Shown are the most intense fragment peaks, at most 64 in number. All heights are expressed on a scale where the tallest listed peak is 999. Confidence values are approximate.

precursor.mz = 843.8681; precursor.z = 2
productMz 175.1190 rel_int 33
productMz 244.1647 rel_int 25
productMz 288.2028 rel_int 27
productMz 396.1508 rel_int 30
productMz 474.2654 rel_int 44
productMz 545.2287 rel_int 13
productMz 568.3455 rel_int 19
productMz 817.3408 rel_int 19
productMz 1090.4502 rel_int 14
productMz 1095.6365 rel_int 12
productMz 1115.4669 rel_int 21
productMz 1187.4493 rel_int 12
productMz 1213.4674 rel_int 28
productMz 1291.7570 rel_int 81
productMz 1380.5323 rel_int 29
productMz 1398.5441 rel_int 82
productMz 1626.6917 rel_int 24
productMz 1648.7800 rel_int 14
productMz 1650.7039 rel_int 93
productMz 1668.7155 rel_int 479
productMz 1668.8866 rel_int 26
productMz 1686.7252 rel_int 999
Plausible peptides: {"ALSNPDLYEGDGELR, carrying a calcium ion in place of two protons (+37.947 Da) at an undetermined site": "40%"}
Ions assigned:
m/z 175.1190: y1
m/z 244.1647: a3
m/z 288.2028: y2
m/z 474.2654: y4
m/z 1187.4493: y10-NH3
m/z 1213.4674: b11
m/z 1398.5441: y12-NH3
m/z 1686.7252: precursor

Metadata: enzyme=trypsin. Acquisition was done on Orbitrap Fusion Lumos. The peak lists were processed by MaxQuant, which moves fragments of known charge to their 1+ m/z.